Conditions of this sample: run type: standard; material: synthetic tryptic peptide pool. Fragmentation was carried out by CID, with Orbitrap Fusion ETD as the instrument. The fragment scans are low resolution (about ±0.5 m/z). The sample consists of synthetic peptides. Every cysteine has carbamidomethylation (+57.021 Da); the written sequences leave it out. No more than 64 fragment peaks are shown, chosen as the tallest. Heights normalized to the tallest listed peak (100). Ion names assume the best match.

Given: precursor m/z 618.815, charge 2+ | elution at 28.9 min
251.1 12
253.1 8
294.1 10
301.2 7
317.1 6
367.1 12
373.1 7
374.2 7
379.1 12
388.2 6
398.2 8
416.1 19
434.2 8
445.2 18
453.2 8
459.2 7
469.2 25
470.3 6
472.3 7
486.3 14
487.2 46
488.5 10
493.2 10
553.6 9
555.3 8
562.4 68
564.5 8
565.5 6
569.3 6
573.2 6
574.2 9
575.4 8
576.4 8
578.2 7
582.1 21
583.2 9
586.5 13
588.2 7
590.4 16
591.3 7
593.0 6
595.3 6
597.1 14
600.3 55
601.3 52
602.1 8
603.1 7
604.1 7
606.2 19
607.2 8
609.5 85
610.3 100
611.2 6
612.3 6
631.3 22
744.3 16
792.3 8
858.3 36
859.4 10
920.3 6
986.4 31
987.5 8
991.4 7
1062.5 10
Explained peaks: 317.1 -> y3+ +AAR, 445.2 -> y4+ +Q, 631.3 -> y5+ +W, 744.3 -> y6+ +L, 858.3 -> y7+ +N, 986.4 -> y8+ +Q, 562.4 -> y9++ +H, 251.1 -> b2+ +(ac)-AH, 379.1 -> b3+ +Q, 493.2 -> b4+ +N, 606.2 -> b5+ +L, 792.3 -> b6+ +W, 920.3 -> b7+ +Q, 991.4 -> b8+ +A, 1062.5 -> b9+ +A, 588.2 -> b5-H2O+, 578.2 -> a5+, 609.5 -> precursor-H2O++, 607.2 -> b5+ iso1, 859.4 -> y7+ iso1, 987.5 -> y8+ iso1
Possible identities:
1. (ac)-AHQNLWQAAR (80%)
2. something unlisted (20%)